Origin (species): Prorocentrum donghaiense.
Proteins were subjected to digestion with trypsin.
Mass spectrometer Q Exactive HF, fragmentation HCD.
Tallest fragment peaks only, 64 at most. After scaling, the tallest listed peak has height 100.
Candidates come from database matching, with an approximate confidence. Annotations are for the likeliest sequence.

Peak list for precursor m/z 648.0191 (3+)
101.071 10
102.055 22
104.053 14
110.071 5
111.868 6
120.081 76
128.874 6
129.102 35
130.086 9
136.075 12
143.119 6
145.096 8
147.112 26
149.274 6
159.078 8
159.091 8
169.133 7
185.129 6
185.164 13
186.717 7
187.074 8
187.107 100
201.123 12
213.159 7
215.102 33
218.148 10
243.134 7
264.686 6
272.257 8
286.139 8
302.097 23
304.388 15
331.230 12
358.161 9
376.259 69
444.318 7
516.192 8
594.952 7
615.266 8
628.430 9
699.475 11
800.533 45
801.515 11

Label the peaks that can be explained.
  147.112 y(1)+ +K
  218.148 y(2)+ +A
  331.230 y(3)+ +L
  444.318 y(4)+ +L
  628.430 y(6)+ +LA
  699.475 y(7)+ +A
  800.533 y(8)+ +T
  215.102 b(2)+ +DV
  516.192 b(5)+ +DDA
  615.266 b(6)+ +V
  129.102 y(1)-H2O+
  130.086 y(1)-NH3+
  201.123 y(2)-NH3+
  187.107 a(2)+
  185.129 internal AL
  185.164 internal VL-CO
  213.159 internal VL
  243.134 internal LE
  286.139 internal DAV
  302.097 internal DDA
  358.161 internal LED
  102.055 E immonium

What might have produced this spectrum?
DVDDAVLEDAVTALALLAK - 0.99

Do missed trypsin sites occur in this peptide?
There are none.

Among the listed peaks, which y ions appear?
y1, y2, y3, y4, y6, y7 and y8.

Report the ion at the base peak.
m/z: 187.107 | Ion: a(2)+ | Description: the first 2 residues (DV), charge 1+, minus CO